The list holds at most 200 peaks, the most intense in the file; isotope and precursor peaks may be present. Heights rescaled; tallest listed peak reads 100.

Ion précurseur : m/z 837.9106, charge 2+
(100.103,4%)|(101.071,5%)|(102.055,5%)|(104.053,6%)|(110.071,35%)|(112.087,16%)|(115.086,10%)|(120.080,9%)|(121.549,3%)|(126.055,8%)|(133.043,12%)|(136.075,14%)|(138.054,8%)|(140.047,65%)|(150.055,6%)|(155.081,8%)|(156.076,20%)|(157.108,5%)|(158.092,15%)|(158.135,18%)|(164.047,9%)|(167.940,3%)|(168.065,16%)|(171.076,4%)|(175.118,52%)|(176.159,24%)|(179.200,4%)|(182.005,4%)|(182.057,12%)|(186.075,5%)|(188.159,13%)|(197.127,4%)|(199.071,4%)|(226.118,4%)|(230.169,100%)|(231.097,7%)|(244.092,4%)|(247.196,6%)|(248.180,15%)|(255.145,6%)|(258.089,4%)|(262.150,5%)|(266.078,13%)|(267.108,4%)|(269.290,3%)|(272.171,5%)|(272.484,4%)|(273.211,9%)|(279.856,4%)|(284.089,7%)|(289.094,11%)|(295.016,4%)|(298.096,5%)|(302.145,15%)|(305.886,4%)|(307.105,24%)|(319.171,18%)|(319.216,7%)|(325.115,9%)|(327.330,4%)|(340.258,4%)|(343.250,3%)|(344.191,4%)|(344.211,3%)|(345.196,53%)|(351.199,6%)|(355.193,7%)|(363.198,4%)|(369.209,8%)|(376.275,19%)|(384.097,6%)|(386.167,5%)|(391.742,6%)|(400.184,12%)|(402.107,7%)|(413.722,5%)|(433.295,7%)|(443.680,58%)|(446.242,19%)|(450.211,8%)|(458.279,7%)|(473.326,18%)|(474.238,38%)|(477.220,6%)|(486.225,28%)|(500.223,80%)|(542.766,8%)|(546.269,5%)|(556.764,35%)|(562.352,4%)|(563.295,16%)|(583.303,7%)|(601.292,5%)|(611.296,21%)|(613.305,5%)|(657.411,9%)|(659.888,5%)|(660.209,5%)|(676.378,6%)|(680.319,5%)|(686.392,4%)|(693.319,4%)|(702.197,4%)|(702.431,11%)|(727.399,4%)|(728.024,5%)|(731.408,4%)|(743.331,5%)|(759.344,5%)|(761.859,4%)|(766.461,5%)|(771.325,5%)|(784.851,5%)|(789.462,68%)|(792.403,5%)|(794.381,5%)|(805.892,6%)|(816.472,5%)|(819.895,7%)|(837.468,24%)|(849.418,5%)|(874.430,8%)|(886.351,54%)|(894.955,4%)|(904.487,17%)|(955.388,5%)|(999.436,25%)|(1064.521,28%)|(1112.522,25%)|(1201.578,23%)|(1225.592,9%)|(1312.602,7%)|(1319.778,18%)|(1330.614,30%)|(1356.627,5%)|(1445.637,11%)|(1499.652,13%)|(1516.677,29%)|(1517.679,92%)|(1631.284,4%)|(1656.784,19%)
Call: (tmt)-DEHC(cam)DLILMGSR, 99%
Explained intensity: 46%
Bond coverage: 11 of 11
Source protein: UspA domain-containing protein (NEMVEDRAFT_v1g236573, A7RRQ2)
Residues: 113-124
Taxon: Nematostella vectensis
Order not shown by the fragments: none
Matched peaks:
- 175.12: y1
- 262.15: y2
- 319.17: y3
- 450.21: y4
- 563.30: y5
- 676.38: y6
- 789.46: y7
- 904.49: y8
- 1064.52: y9
- 1201.58: y10
- 601.29: y10^2
- 1330.61: y11
- 345.20: b1
- 474.24: b2
- 611.30: b3
- 771.33: b4
- 886.35: b5
- 999.44: b6
- 500.22: b6^2
- 1112.52: b7
- 556.76: b7^2
- 613.31: b8^2
- 157.11: y1-18
- 158.09: y1-17
- 302.15: y3-17
- 546.27: y5-17
- 1312.60: y11-18
- 446.24: a2
- 583.30: a3
- 743.33: a4
- 267.11: internal EH
- 298.10: internal HC(cam)
- 340.26: internal LIL
- 102.06: imm(E)
- 104.05: imm(M)
- 110.07: imm(H)
- 112.09: imm(R-17)
- 133.04: imm(C(cam))
- 230.17: intact tag

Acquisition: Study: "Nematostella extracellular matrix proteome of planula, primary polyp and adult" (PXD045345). Sampled organism(s): Nematostella vectensis. Conditions of this sample: material: decellularized mesoglea (extracellular matrix). Protein digestion was performed with trypsin. Measurements were performed with Q Exactive as the instrument.